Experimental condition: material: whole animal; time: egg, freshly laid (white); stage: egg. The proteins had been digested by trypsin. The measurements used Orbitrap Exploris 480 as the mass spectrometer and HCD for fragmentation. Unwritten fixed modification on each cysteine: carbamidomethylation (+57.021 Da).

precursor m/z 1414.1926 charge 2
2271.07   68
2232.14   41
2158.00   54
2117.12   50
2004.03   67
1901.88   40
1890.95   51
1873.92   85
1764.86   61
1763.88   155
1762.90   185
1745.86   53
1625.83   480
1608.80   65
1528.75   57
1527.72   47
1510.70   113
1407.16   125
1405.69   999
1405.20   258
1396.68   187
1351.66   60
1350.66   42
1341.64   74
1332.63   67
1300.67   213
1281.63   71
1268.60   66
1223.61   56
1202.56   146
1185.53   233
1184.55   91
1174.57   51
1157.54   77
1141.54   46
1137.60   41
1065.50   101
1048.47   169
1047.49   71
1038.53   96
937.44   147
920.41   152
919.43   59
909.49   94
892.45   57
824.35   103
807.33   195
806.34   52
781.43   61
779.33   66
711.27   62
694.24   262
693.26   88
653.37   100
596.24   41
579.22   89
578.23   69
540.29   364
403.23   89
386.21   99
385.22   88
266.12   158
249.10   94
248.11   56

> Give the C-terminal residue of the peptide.
Lysine (K)

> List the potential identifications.
QHSQDDIIQHPLDYVEQQIHQQK
Est. probability: 0.99
Other possibilities: none found

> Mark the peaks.
b2-H2O = 248.11 | b2-NH3 = 249.10 | b2 = 266.12 | y3-H2O = 385.22 | y3-NH3 = 386.21 | y3 = 403.23 | y4 = 540.29 | b5-H2O = 578.23 | b5-NH3 = 579.22 | b5 = 596.24 | y5 = 653.37 | b6-H2O = 693.26 | b6-NH3 = 694.24 | b6 = 711.27 | y6 = 781.43 | b7-H2O = 806.34 | b7-NH3 = 807.33 | b7 = 824.35 | y7 = 909.49 | b8-H2O = 919.43 | b8-NH3 = 920.41 | b8 = 937.44 | y8 = 1038.53 | b9-H2O = 1047.49 | b9-NH3 = 1048.47 | b9 = 1065.50 | y9 = 1137.60 | b10-H2O = 1184.55 | b10-NH3 = 1185.53 | b10 = 1202.56 | b21-NH3 2+ = 1268.60 | y21 2+ = 1281.63 | y10 = 1300.67 | b22-NH3 2+ = 1332.63 | y22-NH3 2+ = 1341.64 | p-H2O 2+ = 1405.20 | p-NH3 2+ = 1405.69 | b13-NH3 = 1510.70 | b13 = 1527.72 | y13-NH3 = 1608.80 | y13 = 1625.83 | y14-NH3 = 1745.86 | y14 = 1762.90 | y15-NH3 = 1873.92 | y15 = 1890.95 | b16-NH3 = 1901.88 | y16 = 2004.03 | y17 = 2117.12 | b18-NH3 = 2158.00 | y18 = 2232.14 | b19-NH3 = 2271.07